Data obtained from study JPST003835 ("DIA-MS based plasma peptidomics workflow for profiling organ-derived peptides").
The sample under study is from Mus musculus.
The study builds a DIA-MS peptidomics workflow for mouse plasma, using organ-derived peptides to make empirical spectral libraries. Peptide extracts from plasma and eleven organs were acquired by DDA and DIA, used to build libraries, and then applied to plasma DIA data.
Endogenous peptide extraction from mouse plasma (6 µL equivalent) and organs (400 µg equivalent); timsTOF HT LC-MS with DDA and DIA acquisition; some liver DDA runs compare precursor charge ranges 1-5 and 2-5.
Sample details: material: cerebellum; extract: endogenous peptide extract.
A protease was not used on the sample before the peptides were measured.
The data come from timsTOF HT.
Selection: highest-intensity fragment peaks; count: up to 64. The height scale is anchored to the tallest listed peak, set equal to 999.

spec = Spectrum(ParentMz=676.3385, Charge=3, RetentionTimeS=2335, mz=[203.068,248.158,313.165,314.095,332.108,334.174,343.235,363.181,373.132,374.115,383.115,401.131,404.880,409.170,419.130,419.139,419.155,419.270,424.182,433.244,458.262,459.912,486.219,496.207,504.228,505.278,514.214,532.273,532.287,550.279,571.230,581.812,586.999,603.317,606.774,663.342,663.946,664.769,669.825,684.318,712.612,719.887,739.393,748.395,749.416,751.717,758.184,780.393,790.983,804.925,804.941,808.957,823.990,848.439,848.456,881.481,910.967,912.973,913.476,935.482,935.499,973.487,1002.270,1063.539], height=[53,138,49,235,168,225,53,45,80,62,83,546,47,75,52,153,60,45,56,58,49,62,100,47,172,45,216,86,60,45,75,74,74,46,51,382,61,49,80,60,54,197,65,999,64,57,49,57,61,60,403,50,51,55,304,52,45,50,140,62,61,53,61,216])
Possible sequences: {"DSESIGIYVQEMAKLDTK": "secure"}
Modifications: none | Formula: C87H143N21O32S | Calculated mass: 2025.9929 Da | Explained intensity: 66% | Cleavages seen: 11 of 17
Ion assignments: 248.158 (y2), 363.181 (y3), 935.482 (y8), 1063.539 (y9), 532.273 (y9 2+), 581.812 (y10 2+), 663.342 (y11 2+), 719.887 (y12 2+), 748.395 (y13 2+), 804.941 (y14 2+), 848.456 (y15 2+), 912.973 (y16 2+), 203.068 (b2), 332.108 (b3), 419.139 (b4), 458.262 (y4-H2O), 739.393 (y13-H2O 2+), 314.095 (b3-H2O), 401.131 (b4-H2O), 514.214 (b5-H2O), 571.230 (b6-H2O), 684.318 (b7-H2O), 334.174 (int GIY), 433.244 (int GIYV)